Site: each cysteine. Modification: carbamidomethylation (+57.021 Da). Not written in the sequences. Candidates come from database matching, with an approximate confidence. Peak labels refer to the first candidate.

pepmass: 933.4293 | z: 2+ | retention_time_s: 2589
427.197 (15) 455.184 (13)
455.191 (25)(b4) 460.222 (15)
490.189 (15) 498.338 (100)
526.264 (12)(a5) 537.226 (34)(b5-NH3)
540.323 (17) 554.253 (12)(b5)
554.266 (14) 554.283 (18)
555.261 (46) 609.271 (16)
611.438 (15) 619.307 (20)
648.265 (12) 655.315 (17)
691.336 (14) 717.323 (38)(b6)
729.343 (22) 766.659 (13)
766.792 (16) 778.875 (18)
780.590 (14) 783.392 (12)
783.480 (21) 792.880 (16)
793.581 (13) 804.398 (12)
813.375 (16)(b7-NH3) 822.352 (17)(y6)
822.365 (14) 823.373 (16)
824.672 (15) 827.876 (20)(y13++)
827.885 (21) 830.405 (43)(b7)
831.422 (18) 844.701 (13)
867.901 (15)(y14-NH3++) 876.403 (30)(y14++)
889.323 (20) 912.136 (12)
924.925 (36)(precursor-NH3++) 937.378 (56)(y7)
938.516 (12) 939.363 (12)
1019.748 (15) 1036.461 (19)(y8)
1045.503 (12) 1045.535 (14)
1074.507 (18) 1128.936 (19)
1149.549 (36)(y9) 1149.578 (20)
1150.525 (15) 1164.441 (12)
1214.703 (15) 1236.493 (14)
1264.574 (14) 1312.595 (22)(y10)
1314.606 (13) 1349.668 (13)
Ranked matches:
1) NPDQVYLVDY(ph)GLAYR - low, 55%
2) NPDQVYLVDYGLAY(ph)R - low, 40%

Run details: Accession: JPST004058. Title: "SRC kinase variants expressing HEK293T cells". The origin of the sample is Homo sapiens. Sample details: strain: HEK293T; material: cell lysate; extract: TiO2 phosphopeptide enrichment. Protease: trypsin.